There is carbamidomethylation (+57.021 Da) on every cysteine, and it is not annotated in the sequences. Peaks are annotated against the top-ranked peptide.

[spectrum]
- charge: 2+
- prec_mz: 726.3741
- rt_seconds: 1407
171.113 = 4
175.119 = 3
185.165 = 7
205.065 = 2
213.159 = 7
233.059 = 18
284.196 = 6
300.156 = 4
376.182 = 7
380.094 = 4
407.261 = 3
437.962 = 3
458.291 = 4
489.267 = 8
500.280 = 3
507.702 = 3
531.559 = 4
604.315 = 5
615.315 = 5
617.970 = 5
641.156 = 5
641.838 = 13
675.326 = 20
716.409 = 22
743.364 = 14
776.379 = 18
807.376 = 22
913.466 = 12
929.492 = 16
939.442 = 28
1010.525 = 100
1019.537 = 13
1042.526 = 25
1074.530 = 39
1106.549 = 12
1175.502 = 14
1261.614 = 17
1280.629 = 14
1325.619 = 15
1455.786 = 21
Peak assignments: a2 at 185.17, b2 at 213.16, b3 at 284.20, y4 at 376.18, y5 at 489.27, y7 at 675.33, y8 at 776.38, y9 at 939.44
First choice: LVAASAYTGEIGDGK (0.99)
Modified residues: none | Calculated mass: 1450.7304 Da | Error: +2.3 ppm | Cleavages seen: 7 of 14 | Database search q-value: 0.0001 | Residues the ladder does not order: L1-V2, A4-A6, G9-E10, G12-K15

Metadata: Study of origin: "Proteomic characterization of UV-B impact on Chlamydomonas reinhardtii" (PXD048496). The sample material stems from Chlamydomonas reinhardtii. Sample details: material: cells, membrane-enriched pellet; treatment: control (UV-B blocked); time: 16 h; medium: High Salt Medium. The digesting enzyme was trypsin. Data were collected on Q Exactive HF.